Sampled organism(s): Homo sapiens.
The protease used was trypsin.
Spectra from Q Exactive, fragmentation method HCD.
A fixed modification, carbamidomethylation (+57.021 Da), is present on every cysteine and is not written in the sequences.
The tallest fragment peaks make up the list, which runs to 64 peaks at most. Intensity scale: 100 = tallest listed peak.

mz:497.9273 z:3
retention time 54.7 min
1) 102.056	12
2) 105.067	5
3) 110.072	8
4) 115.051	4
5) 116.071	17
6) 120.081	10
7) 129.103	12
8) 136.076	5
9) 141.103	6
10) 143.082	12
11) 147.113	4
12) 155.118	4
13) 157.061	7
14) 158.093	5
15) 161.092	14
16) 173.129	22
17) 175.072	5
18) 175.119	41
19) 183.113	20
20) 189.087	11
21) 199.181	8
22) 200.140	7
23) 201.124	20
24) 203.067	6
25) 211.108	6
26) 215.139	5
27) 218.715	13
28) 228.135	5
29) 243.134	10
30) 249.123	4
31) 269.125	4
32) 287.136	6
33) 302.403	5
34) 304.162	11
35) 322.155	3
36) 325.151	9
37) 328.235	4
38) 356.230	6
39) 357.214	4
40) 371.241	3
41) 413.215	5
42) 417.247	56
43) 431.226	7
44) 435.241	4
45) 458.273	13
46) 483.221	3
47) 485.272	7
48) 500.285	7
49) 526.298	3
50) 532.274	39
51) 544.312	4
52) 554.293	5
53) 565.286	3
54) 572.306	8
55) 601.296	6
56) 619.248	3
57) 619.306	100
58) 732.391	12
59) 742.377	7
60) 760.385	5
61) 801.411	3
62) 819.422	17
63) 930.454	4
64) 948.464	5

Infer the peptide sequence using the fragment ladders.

The precursor sits at m/z 497.9273 with charge 3+, so the neutral mass is 1490.760 Da.

Stepping through the y ions from the C-terminus, beginning from water plus a proton (19.018):
y1 175.119: +156.101 = R
y2 304.162: +129.043 = E
y3 417.247: +113.085 = L/I
y4 532.274: +115.027 = D
y5 619.306: +87.032 = S
y6 732.391: +113.085 = L/I
y7 819.422: +87.031 = S
y8 948.464: +129.042 = E
Mass difference, last y ion to MH+: 543.30 = a gap (residues unknown)

b series, read from the N-terminus, starting from a proton (1.007):
b2 189.087: +188.080 = possibly G + M, or S + T
b? 431.226: +242.139 = possibly E + L/I, or K + N
b? 544.312: +113.086 = L/I
b? 760.385: +216.073 = possibly D + T, or E + S

Result: [gap 188.080][gap 242.139]LESLSDLER, incomplete where a mass is shown. L = Leu or Ile.

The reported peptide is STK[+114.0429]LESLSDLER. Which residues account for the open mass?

ST accounts for the 188.080 gap (calc. 188.080).
K[+114.0429] accounts for the 242.139 gap (calc. 242.138).
The whole peptide comes to 1490.758 Da, against 1490.760 measured.

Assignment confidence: firm
Matched peaks: y5 at 619.306, y3 at 417.247, y1 at 175.119, y4 at 532.274, int(SL-CO) at 173.129, int(SL-H2O) at 183.113, int(SL) at 201.124, y7 at 819.422, a2 at 161.092, immonium E at 102.056, y6 at 732.391, y2 at 304.162, b2 at 189.087, int(LE) at 243.134, int(K[+114.0429]LES) at 572.306, b6-H2O at 742.377, b3 at 431.226, int(K[+114.0429]LE) at 485.272, int(K[+114.0429]L) at 356.230, y5-H2O at 601.296, y2-NH3 at 287.136, int(SD) at 203.067, b3-H2O at 413.215, int(SD-CO) at 175.072, int(LE-CO) at 215.139, b6 at 760.385, y1-NH3 at 158.093, y8 at 948.464, int(K[+114.0429]L-CO) at 328.235, y8-H2O at 930.454, b4 at 544.312, b4-H2O at 526.298, y7-H2O at 801.411